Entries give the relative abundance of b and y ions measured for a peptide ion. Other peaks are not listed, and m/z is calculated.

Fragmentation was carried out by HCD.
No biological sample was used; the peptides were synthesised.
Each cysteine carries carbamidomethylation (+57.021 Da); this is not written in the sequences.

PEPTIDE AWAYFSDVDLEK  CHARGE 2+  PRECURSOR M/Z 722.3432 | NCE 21
147.113[30] <y1>;258.124[1000] <b2>;276.155[40] <y2>;329.161[650] <b3>;389.239[30] <y3>;492.224[220] <b4>;504.266[80] <y4>;558.266[20] <y9²⁺>;
593.785[50] <y10²⁺>;603.335[40] <y5>;639.293[130] <b5>;686.825[120] <y11²⁺>;718.362[100] <y6>;726.325[30] <b6>;805.394[440] <y7>;841.352[10] <b7>;
940.420[20] <b8>;952.462[720] <y8>;1055.447[20] <b9>;1115.526[640] <y9>;1168.531[20] <b10>;1186.563[920] <y10>;1297.573[20] <b11>

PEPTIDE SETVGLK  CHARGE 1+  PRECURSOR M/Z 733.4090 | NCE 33
147.113[360] <y1>;217.082[350] <b2>;260.197[240] <y2>;317.218[1000] <y3>;318.130[540] <b3>;416.287[410] <y4>;417.198[30] <b4>;474.219[210] <b5>;
517.334[420] <y5>;587.304[70] <b6>;646.377[40] <y6>

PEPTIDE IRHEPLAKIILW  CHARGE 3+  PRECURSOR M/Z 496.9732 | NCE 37
204.129[90] <b3²⁺>;205.097[810] <y1>;268.651[260] <b4²⁺>;270.192[310] <b2>;317.177[1000] <b5²⁺>;318.181[250] <y2>;373.719[230] <b6²⁺>;407.251[520] <b3>;
409.238[200] <b7²⁺>;473.285[490] <b8²⁺>;529.827[820] <b9²⁺>;536.294[670] <b4>;586.369[200] <b10²⁺>;633.347[50] <b5>;642.911[10] <b11²⁺>;672.444[10] <y5>;
743.481[30] <y6>;746.431[210] <b6>;817.468[500] <b7>;945.563[170] <b8>;1058.647[70] <b9>;1171.731[20] <b10>

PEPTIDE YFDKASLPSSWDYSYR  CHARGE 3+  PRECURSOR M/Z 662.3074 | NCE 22
175.119[10] <y1>;311.139[100] <b2>;338.182[20] <y2>;413.211[60] <b7²⁺>;425.214[150] <y3>;445.196[200] <y6²⁺>;461.737[90] <b8²⁺>;488.712[110] <y7²⁺>;
505.253[80] <b9²⁺>;548.769[20] <b10²⁺>;580.754[1000] <y9²⁺>;588.278[360] <y4>;637.296[50] <y10²⁺>;641.809[30] <b11²⁺>;699.322[100] <b12²⁺>;703.305[650] <y5>;
712.330[110] <b6>;825.414[670] <b7>;837.892[200] <y14²⁺>;889.384[320] <y6>;911.426[60] <y15²⁺>;976.416[190] <y7>;1009.499[120] <b9>;1063.448[160] <y8>;
1096.531[190] <b10>;1160.501[90] <y9>

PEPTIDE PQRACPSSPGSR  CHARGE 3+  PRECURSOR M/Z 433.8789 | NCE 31
175.119[70] <y1>;191.614[10] <b3²⁺>;208.616[380] <y4²⁺>;226.119[20] <b2>;227.132[20] <b4²⁺>;252.132[50] <y5²⁺>;262.151[50] <y2>;307.147[220] <b5²⁺>;
319.172[180] <y3>;344.175[90] <y7²⁺>;355.674[90] <b6²⁺>;382.220[60] <b3>;399.190[190] <b7²⁺>;416.225[1000] <y4>;453.257[60] <b4>;503.257[420] <y5>;
537.759[60] <y10²⁺>;590.289[250] <y6>;601.788[360] <y11²⁺>;613.287[230] <b5>;687.342[250] <y7>;797.372[50] <b7>;884.404[20] <b8>

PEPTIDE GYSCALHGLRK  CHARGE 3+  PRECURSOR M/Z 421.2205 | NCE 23
221.092[70] <b2>;397.753[20] <y7²⁺>;473.319[30] <y4>;477.769[90] <y8²⁺>;521.285[1000] <y9²⁺>;610.378[20] <y5>

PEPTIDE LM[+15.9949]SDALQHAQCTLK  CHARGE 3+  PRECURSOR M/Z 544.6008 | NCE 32
147.113[220] <y1>;260.197[130] <y2>;261.127[210] <b2>;348.159[20] <b3>;361.245[70] <y3>;429.219[180] <y7²⁺>;456.716[10] <b8²⁺>;463.186[20] <b4>;
493.248[60] <y8²⁺>;521.275[130] <y4>;534.223[100] <b5>;549.790[140] <y9²⁺>;556.264[40] <b10²⁺>;585.308[290] <y10²⁺>;642.822[170] <y11²⁺>;647.307[20] <b6>;
649.334[190] <y5>;686.338[1000] <y12²⁺>;720.371[440] <y6>;759.856[390] <y13²⁺>;857.430[550] <y7>;985.488[170] <y8>;1098.572[80] <y9>;1169.609[30] <y10>

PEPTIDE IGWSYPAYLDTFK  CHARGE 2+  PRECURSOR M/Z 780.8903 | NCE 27
147.113[20] <y1>;171.113[20] <b2>;294.181[20] <y2>;357.192[80] <b3>;395.229[40] <y3>;444.224[90] <b4>;477.750[50] <y8²⁺>;510.256[50] <y4>;
559.282[60] <y9²⁺>;607.287[60] <b5>;623.340[50] <y5>;695.838[30] <y11²⁺>;786.403[60] <y6>;857.440[40] <y7>;954.493[1000] <y8>;1117.556[210] <y9>;
1204.589[330] <y10>;1390.668[20] <y11>;1447.689[70] <y12>